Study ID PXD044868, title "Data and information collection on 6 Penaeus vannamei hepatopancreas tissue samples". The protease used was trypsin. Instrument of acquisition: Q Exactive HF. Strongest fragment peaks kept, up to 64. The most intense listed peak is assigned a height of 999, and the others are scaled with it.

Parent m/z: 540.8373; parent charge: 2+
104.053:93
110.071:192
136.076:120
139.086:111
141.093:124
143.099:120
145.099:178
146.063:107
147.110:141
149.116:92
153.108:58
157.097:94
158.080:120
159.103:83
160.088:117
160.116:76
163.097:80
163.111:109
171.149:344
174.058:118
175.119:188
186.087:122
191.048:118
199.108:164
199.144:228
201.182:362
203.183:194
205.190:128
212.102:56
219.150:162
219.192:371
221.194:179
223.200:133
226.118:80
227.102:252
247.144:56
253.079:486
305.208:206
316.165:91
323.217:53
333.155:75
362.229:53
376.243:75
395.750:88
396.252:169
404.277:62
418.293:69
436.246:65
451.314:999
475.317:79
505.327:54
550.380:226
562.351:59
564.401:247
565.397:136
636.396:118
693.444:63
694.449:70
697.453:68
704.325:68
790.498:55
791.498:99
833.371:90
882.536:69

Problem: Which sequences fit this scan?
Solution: VVANFVK(itraq8)
Probability: 95%

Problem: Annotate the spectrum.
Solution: 451.31 y1+, 550.38 y2+, 697.45 y3+, 882.54 y5+, 199.14 b2+, 171.15 a2+, 333.16 internal-ANF